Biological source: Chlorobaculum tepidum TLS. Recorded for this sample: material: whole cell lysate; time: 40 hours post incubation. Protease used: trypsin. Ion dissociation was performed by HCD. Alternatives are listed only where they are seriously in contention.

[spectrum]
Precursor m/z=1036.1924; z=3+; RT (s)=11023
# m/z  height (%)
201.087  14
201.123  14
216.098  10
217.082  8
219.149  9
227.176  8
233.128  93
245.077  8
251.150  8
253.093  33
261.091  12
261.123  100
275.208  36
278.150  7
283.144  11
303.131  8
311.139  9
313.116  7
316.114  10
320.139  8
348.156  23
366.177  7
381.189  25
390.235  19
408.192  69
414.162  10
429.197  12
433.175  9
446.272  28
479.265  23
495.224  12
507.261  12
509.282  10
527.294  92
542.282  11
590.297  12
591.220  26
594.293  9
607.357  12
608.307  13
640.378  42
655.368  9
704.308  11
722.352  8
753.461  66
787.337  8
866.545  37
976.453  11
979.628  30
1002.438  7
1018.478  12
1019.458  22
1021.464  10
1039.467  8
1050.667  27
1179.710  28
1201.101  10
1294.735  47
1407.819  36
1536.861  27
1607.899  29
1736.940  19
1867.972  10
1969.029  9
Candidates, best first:
1. LSPYFVTNSETMEAELDEALILIHDKK (prob. 0.99)
Modified residues: none; Formula: C139H220N32O46S; Mass error: -0.9 ppm; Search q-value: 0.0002; Termini: one end was not made by the enzyme; Residues whose order the peaks leave open: L1-S2, P3-F5, V6-E10
Ions assigned:
201.087	int EA
201.123	b2
216.098	int TN
217.082	int SE
227.176	int LI
233.128	int PY-CO
245.077	int DE
251.150	int IH
253.093	int HD
261.091	int ME
261.123	int PY
275.208	y2
283.144	int YF-CO
303.131	int TNS
311.139	int YF
316.114	int DEA
348.156	int SPY
366.177	int IHD
381.189	int HDK
390.235	y3
408.192	int PYF
429.197	int AELD
433.175	int TMEA
479.265	int LIHD
495.224	int SPYF
507.261	int PYFV
509.282	y4-H2O
527.294	y4
590.297	b5-H2O
608.307	b5
640.378	y5
722.352	int PYFVTN
753.461	y6
866.545	y7
979.628	y8
1050.667	y9
1179.710	y10
1294.735	y11
1407.819	y12
1536.861	y13
1607.899	y14
1736.940	y15
1867.972	y16
1969.029	y17